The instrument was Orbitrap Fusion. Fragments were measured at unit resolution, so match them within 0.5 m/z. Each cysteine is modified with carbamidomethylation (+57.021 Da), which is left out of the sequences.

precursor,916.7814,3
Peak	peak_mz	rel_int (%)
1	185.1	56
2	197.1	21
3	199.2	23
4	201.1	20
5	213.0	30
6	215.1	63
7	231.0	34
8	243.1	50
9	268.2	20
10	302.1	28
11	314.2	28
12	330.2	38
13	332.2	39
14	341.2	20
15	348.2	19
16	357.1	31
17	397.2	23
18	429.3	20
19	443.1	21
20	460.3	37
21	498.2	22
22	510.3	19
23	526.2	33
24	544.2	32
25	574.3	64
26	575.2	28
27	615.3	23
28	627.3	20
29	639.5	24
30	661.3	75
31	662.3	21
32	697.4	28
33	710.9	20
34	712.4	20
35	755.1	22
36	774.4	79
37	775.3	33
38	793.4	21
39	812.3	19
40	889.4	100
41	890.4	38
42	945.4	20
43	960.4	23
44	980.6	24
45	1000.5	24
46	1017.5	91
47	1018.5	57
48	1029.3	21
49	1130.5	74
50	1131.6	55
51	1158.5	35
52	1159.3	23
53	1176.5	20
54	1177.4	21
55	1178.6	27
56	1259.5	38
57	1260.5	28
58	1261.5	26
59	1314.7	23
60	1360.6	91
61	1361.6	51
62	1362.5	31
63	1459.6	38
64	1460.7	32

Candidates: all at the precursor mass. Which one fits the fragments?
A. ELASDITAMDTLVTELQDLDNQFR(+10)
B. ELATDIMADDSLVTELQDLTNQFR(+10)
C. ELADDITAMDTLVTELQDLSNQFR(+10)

Best fit: C
Matched b and y ion counts: 10 for A, 9 for B and 19 for C.

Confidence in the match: confident, 99%
What each peak is:
* 185.1 = y1
* 215.1 = a2
* 243.1 = b2
* 314.2 = b3
* 332.2 = y2
* 429.3 = b4
* 443.1 = y3-NH3
* 460.3 = y3
* 526.2 = b5-H2O
* 544.2 = b5
* 574.3 = y4
* 575.2 = y4 iso1
* 661.3 = y5
* 662.3 = y5 iso1
* 774.4 = y6
* 775.3 = y6 iso1
* 889.4 = y7
* 890.4 = y7 iso1
* 960.4 = b9
* 1000.5 = y8-NH3
* 1017.5 = y8
* 1018.5 = y8 iso1
* 1130.5 = y9
* 1131.6 = y9 iso1
* 1158.5 = b11-H2O
* 1159.3 = b11-H2O iso1
* 1176.5 = b11
* 1259.5 = y10
* 1260.5 = y10 iso1
* 1360.6 = y11
* 1361.6 = y11 iso1
* 1459.6 = y12
* 1460.7 = y12 iso1